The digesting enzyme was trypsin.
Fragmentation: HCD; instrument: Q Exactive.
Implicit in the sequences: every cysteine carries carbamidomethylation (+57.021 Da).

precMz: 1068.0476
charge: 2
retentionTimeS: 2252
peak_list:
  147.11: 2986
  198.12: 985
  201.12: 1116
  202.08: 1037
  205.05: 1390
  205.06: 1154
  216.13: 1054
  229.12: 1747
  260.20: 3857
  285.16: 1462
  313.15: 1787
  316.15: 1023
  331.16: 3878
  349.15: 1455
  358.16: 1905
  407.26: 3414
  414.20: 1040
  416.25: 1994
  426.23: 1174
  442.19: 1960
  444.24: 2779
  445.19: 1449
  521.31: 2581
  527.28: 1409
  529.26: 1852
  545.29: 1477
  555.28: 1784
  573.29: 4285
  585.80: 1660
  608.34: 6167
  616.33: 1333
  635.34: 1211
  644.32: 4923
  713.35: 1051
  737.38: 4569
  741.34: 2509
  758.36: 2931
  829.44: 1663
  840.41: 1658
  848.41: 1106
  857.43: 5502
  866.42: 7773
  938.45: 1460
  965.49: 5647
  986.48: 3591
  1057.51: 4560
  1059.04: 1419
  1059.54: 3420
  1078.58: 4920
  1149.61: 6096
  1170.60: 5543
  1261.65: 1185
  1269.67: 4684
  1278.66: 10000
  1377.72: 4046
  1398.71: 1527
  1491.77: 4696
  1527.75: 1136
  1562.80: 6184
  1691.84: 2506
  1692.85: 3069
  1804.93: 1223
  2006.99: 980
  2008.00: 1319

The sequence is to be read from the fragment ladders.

The precursor m/z of 1068.0476 at charge 2+ translates to a neutral mass of 2134.081 Da.

From a start of water plus a proton (19.018), the y ions read from the C-terminal end:
y1 147.11: +128.09 = K
y2 260.20: +113.09 = L/I
y3 407.26: +147.06 = F
y4 521.31: +114.05 = N
y5 608.34: +87.03 = S
y6 737.38: +129.04 = E
y7 866.42: +129.04 = E
y8 965.49: +99.07 = V
y9 1078.58: +113.09 = L/I
y10 1149.61: +71.03 = A
y11 1278.66: +129.05 = E
y12 1377.72: +99.06 = V
y13 1491.77: +114.05 = N
y14 1562.80: +71.03 = A
y15 1691.84: +129.04 = E
y16 1804.93: +113.09 = L/I
y18 2006.99: +202.06 = a gap, perhaps A + M, or D + S
Remaining mass between the last y ion and MH+: 128.10 = K

The b-ion series, read from the N-terminus, with a start of 1.007 (one proton):
b2 216.13: +215.12 = a gap, perhaps K + S
b3 331.16: +115.03 = D
b4 444.24: +113.08 = L/I
b5 573.29: +129.05 = E
b6 644.32: +71.03 = A
b7 758.36: +114.04 = N
b8 857.43: +99.07 = V
b9 986.48: +129.05 = E
b10 1057.51: +71.03 = A
b11 1170.60: +113.09 = L/I
b12 1269.67: +99.07 = V
b13 1398.71: +129.04 = E
b14 1527.75: +129.04 = E

The complement of y 2006.99 lies 87.02 from b 216.13: S

Record: peptide KSDLEANVEALVEESNFLK, matched; mass 2134.079 Da, calculated. Caveat: nothing in these steps tells L from I.

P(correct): 99%
Fragment matches: 147.11 = y1; 198.12 = b2-H2O; 201.12 = internal-DL-CO; 202.08 = internal-SN; 216.13 = b2; 229.12 = internal-DL; 260.20 = y2; 285.16 = internal-ANV; 313.15 = b3-H2O; 316.15 = internal-SDL; 331.16 = b3; 349.15 = internal-SNF; 358.16 = internal-DLE; 407.26 = y3; 414.20 = internal-EANV; 416.25 = a4; 426.23 = b4-H2O; 444.24 = b4; 445.19 = internal-SDLE; 521.31 = y4; 529.26 = b10^2+; 545.29 = a5; 555.28 = b5-H2O; 573.29 = b5; 585.80 = b11^2+; 608.34 = y5; 616.33 = a6; 635.34 = b12^2+; 644.32 = b6; 737.38 = y6; 741.34 = b7-NH3; 758.36 = b7; 829.44 = a8; 840.41 = b8-NH3; 848.41 = y7-H2O; 857.43 = b8; 866.42 = y7; 938.45 = b17^2+; 965.49 = y8; 986.48 = b9; 1057.51 = b10; 1059.04 = p-H2O^2+; 1059.54 = p-NH3^2+; 1078.58 = y9; 1149.61 = y10; 1170.60 = b11; 1269.67 = b12; 1278.66 = y11; 1377.72 = y12; 1398.71 = b13; 1491.77 = y13; 1527.75 = b14; 1562.80 = y14; 1691.84 = y15; 1692.85 = y15 13C; 1804.93 = y16; 2006.99 = y18; 2008.00 = y18 13C